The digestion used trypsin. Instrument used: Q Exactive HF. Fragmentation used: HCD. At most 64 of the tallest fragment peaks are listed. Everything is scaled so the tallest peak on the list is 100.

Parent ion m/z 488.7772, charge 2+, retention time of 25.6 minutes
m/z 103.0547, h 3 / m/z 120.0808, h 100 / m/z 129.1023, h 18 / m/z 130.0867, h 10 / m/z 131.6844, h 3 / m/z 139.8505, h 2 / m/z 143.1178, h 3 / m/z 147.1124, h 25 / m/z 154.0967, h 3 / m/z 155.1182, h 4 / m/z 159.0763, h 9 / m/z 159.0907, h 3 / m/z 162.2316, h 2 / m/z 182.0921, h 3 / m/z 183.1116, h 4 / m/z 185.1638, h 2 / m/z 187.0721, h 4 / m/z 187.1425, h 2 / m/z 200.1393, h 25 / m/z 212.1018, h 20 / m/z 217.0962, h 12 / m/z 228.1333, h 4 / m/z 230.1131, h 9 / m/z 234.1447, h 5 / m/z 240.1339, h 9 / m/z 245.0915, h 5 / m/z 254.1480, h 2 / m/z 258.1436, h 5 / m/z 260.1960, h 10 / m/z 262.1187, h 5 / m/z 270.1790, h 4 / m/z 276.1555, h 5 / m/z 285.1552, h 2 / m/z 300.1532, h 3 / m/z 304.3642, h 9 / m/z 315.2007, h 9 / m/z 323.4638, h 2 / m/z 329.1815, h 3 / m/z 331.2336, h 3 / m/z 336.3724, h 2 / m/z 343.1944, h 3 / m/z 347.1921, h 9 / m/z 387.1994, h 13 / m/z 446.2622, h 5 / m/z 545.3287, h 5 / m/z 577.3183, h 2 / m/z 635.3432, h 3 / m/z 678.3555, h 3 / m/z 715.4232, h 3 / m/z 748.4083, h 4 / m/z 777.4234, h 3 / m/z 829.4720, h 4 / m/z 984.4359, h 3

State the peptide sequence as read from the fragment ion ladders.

Precursor at m/z 488.7772 and 2+, hence neutral mass 975.540 Da.

Beginning at water plus a proton (19.018), read the y ions from the C-terminus:
y1 147.1124: +128.0946 = K
y2 276.1555: +129.0431 = E
y3 347.1921: +71.0366 = A
y4 446.2622: +99.0701 = V
y5 545.3287: +99.0665 = V
y? 829.4720: +284.1433 = a gap (could be F + H, or Q + R, in either order)
Last y ion to whole peptide (MH+): 147.08 = F

Result: F[284.1433 Da]VVAEK, incomplete where a mass is shown.

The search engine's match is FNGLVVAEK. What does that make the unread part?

NGL weighs 284.148, for the gap of 284.1433.
Its calculated mass is 975.539 Da, and the precursor gives 975.540.

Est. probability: 99%
What each peak is:
  120.0808 immonium F
  147.1124 y1
  129.1023 y1-H2O
  130.0867 y1-NH3
  347.1921 y3
  545.3287 y5
  262.1187 b2
  258.1436 y2-H2O
  245.0915 b2-NH3
  276.1555 y2
  446.2622 y4
  270.1790 int GLV
  829.4720 y8
  300.1532 int VAE
  329.1815 y3-H2O
  285.1552 int NGL